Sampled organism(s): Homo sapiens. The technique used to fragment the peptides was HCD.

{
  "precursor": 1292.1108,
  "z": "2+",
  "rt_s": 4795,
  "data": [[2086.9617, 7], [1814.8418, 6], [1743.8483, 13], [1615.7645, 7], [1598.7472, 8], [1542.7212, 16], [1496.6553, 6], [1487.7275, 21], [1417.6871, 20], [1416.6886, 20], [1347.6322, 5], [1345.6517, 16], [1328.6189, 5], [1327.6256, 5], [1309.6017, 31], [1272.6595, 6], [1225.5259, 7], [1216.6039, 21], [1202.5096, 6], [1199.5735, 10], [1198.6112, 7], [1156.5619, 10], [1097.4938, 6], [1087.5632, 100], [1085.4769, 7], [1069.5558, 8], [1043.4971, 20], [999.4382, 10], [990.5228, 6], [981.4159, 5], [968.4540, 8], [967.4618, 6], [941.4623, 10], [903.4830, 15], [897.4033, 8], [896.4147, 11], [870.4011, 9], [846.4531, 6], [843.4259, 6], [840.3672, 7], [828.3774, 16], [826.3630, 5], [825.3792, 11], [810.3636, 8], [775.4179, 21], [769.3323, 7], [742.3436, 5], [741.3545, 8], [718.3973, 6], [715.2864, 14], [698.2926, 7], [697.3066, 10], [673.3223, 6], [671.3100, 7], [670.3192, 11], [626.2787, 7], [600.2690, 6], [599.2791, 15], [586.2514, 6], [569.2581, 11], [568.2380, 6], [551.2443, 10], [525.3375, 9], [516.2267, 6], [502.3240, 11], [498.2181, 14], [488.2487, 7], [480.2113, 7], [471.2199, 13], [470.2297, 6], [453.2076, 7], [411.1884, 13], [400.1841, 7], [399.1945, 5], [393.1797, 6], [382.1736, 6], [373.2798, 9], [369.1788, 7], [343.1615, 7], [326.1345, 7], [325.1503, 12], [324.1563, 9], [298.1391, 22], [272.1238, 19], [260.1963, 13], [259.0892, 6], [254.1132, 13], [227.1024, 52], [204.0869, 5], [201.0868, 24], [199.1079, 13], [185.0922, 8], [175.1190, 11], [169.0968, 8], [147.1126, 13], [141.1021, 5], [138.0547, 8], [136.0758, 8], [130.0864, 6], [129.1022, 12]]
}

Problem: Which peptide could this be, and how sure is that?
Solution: AEAPEPSSAGAQAAEEPSGAGSEELIK
Confidence: high, 99%

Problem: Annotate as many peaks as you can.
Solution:
y1-H2O+: 129.1022
y1-NH3+: 130.0864
internal-AP-CO: 141.1021
y1+: 147.1126
internal-AP: 169.0968
internal-PS: 185.0922
internal-PE-CO: 199.1079
b2+: 201.0868
internal-PE: 227.1024
b3-H2O+: 254.1132
y2+: 260.1963
b3+: 272.1238
internal-EAP: 298.1391
internal-PEP: 324.1563
internal-PSSA: 343.1615
b4+: 369.1788
y3+: 373.2798
internal-QAAE: 400.1841
internal-PEPS: 411.1884
internal-PSSAGA: 471.2199
b5-H2O+: 480.2113
b5+: 498.2181
y4+: 502.3240
internal-PEPSSA: 569.2581
y13++: 673.3223
y6+: 718.3973
b8+: 769.3323
y7+: 775.4179
b9+: 840.3672
y8+: 846.4531
b10+: 897.4033
y9+: 903.4830
y10+: 990.5228
y22++: 1043.4971
y11-H2O+: 1069.5558
y11+: 1087.5632
y24++: 1156.5619
y12-H2O+: 1198.6112
y12-NH3+: 1199.5735
y12+: 1216.6039
y13-H2O+: 1327.6256
y13-NH3+: 1328.6189
y13+: 1345.6517
y14+: 1416.6886
y14+ 13C: 1417.6871
y15+: 1487.7275
b16+: 1496.6553
y16-NH3+: 1598.7472
y16+: 1615.7645
y18+: 1743.8483
y19+: 1814.8418

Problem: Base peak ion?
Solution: The signal at m/z 1087.5632 is annotated y11+: the last 11 residues (PSGAGSEELIK), charge 1+.

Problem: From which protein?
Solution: Caveolae-associated protein 1 (CAVIN1, Q6NZI2), residues 19 to 45.

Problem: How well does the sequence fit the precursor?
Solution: From the calculated m/z, 1292.1065, an error of +3.4 ppm follows.